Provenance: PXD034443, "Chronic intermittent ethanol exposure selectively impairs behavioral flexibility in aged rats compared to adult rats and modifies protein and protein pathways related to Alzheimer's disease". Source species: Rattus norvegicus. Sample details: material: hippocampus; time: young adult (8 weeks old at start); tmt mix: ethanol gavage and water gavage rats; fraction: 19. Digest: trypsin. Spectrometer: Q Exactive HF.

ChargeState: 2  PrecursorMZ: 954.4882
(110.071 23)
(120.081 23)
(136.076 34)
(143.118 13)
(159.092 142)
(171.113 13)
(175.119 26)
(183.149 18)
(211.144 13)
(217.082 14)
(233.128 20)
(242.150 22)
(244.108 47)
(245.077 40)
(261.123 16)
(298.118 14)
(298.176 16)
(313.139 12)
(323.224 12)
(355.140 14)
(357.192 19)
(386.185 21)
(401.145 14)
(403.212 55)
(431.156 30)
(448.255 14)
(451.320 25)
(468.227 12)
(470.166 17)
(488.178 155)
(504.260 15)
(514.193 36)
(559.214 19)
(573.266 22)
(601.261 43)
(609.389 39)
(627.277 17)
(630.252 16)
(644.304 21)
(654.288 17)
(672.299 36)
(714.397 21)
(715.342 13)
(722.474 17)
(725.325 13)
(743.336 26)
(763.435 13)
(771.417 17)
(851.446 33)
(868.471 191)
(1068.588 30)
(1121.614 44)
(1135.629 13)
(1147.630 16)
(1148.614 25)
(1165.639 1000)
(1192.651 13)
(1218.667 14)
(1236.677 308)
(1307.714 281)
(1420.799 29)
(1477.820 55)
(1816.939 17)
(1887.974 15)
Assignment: DEWGLAAPISPGPLTPMR - 99%
PTMs: none | Elemental formula: C86H134N22O25S | Precursor mass error: +0.4 ppm | Explained intensity: 85% | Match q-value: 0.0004 | Species: Rattus norvegicus
Marked peaks: 143.118 [GL-CO internal], 159.092 [Imm-W], 171.113 [GL internal], 175.119 [y1], 183.149 [PI-CO internal], 211.144 [PI internal], 217.082 [a2], 242.150 [GLA internal], 244.108 [WG internal], 245.077 [b2], 298.176 [PIS internal], 357.192 [WGL internal], 386.185 [y3-NH3], 403.212 [y3], 431.156 [b3], 470.166 [b4-H2O], 488.178 [b4], 504.260 [y4], 573.266 [a5], 601.261 [b5], 644.304 [a6], 654.288 [b6-H2O], 672.299 [b6], 714.397 [y6], 715.342 [a7], 725.325 [b7-H2O], 743.336 [b7], 771.417 [y7], 851.446 [y8-NH3], 868.471 [y8], 1068.588 [y10], 1147.630 [y11-H2O], 1148.614 [y11-NH3], 1165.639 [y11], 1218.667 [y12-H2O], 1236.677 [y12], 1307.714 [y13], 1420.799 [y14], 1477.820 [y15]